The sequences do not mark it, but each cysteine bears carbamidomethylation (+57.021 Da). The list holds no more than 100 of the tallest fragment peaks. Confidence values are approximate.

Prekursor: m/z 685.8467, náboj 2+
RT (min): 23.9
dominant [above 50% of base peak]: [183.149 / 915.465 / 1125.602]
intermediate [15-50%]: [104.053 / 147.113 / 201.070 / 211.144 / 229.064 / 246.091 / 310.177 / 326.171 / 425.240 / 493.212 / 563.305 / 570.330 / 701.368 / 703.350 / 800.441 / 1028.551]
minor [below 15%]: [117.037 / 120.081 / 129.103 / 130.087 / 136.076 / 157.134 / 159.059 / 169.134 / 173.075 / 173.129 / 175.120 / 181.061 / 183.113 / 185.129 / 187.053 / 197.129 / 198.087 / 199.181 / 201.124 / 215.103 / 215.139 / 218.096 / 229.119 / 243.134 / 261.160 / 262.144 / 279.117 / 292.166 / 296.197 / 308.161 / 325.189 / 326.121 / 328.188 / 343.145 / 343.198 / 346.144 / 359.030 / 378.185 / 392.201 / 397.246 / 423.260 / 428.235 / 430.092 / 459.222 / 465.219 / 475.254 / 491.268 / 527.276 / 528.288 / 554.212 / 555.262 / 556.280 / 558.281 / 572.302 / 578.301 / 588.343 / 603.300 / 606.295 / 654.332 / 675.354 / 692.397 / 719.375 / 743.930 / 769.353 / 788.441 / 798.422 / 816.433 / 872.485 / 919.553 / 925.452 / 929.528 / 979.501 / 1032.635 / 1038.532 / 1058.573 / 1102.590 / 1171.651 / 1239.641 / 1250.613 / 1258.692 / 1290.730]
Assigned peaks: 104.053: immonium M, 120.081: immonium F, 129.103: y1-H2O, 130.087: y1-NH3, 136.076: immonium Y, 147.113: y1, 183.149: internal PI-CO, 201.124: internal ID-CO, 211.144: internal PI, 215.103: internal DV, 218.096: a2, 229.064: b2-NH3, 229.119: internal ID, 246.091: b2, 261.160: internal FL, 279.117: internal MF, 292.166: y2-H2O, 310.177: y2, 325.189: internal NPI, 326.121: b3-NH3, 326.171: internal PID, 328.188: internal IDV, 343.145: b3, 346.144: internal DVM, 378.185: internal VMF, 392.201: internal MFL, 423.260: y3, 425.240: internal PIDV, 491.268: internal VMFL, 493.212: internal DVMF, 555.262: internal MFLY, 556.280: internal PIDVM, 563.305: y9 2+, 570.330: y4, 701.368: y5, 703.350: internal PIDVMF, 800.441: y6, 915.465: y7, 1028.551: y8, 1125.602: y9, 1239.641: y10
Interpretation: MNPIDVMFLYK, 0.99
PTMs: none
Calculated monoisotopic mass: 1369.6774 Da
Precursor error: +1.0 ppm
Bonds covered: 10 of 10
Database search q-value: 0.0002
Protein match: Phosphate transport regulator (VC_2441, Q9KPD1)
Location: 192-202
Species: Vibrio cholerae
Neutral mass: 1369.679 Da
Order taken from the database: none

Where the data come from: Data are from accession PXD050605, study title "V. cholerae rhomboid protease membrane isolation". The origin of the sample is Vibrio cholerae O1 biovar El Tor str. N16961. Membrane fractions of Vibrio cholerae wild type, a glpG deletion mutant and an rssP insertion mutant were compared by label-free proteomics. The aim was to find proteins that need the rhomboid proteases GlpG or RssP for membrane localization. Conditions of this sample: strain: N16961; material: membrane fraction; fraction: gel band 10. Digest: trypsin. The mass spectrometer used for acquisition was Orbitrap Fusion Lumos.